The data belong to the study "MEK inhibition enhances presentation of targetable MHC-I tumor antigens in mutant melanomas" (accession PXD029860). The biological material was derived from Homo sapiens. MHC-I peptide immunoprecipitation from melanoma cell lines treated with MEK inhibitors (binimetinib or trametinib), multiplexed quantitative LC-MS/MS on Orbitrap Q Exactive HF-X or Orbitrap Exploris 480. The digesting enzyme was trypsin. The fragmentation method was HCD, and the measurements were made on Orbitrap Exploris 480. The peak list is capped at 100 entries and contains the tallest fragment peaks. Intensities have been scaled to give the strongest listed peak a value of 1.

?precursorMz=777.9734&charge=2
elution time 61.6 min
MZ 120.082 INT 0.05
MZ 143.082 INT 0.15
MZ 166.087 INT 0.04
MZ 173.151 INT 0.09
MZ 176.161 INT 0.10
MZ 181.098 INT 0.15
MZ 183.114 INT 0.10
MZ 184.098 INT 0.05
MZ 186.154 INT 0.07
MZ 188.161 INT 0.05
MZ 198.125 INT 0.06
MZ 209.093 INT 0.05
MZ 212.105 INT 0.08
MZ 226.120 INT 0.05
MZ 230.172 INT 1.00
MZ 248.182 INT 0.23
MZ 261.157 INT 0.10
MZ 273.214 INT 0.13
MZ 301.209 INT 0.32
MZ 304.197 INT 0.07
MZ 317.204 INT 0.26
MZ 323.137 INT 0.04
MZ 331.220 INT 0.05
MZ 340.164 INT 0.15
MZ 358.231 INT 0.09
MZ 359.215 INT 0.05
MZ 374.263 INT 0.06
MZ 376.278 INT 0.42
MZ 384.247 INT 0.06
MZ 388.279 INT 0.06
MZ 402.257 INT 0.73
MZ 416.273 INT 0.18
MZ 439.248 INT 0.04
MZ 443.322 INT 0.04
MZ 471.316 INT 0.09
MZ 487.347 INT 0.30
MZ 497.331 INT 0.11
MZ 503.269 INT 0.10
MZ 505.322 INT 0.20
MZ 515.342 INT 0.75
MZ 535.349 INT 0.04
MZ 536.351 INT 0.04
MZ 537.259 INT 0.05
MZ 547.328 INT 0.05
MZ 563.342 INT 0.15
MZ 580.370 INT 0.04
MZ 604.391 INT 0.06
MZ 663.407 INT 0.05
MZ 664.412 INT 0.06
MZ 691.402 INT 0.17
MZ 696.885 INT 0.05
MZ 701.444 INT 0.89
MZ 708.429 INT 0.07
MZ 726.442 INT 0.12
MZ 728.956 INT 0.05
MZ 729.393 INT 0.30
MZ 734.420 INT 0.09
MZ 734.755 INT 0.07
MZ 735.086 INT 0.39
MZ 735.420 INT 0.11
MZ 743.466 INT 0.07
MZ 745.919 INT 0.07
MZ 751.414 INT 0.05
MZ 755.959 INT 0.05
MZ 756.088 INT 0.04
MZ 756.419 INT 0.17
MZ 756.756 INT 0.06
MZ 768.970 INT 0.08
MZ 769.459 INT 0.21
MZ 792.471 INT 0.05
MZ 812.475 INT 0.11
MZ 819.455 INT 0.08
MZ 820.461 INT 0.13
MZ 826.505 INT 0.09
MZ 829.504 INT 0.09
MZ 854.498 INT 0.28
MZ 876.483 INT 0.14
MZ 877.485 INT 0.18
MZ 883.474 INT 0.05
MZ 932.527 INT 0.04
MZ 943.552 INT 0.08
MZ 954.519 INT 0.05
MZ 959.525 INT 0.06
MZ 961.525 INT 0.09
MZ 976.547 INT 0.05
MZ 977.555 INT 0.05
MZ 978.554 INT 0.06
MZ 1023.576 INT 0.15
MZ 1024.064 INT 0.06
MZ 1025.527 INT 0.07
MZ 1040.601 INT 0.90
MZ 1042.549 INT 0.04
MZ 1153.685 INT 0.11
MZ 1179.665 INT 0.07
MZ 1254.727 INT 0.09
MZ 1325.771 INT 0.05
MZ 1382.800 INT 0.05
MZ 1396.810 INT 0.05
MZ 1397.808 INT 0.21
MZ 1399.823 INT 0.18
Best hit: [TMT6plex]-ATLPNQPVEK[TMT6plex]
Reliability: 0.99
Elemental formula: C64[13C]8H121N15[15N]2O20
Calculated mass: 1553.9183 Da
Error: +9.0 ppm
Backbone bonds with an ion: 9 of 9
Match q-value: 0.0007
Protein match: Fanconi anemia group I protein (FANCI, Q9NVI1)
Protein's organism: Homo sapiens
Peak labels:
376.28	y_1
505.32	y_2
604.39	y_3
701.44	y_4
829.50	y_5
943.55	y_6
1040.60	y_7
1153.69	y_8
1254.73	y_9
301.21	b_1
402.26	b_2
515.34	b_3
726.44	b_5
854.50	b_6
1179.67	b_9
812.48	y_5-NH3
1023.58	y_7-NH3
384.25	b_2-H2O
497.33	b_3-H2O
708.43	b_5-H2O
273.21	a_1
374.26	a_2
487.35	a_3
826.51	a_6
768.97	precursor-H2O²⁺
769.46	precursor-NH3²⁺
198.13	internal QP-CO
212.11	internal PN
226.12	internal QP
340.16	internal PNQ
230.17	cleaved tag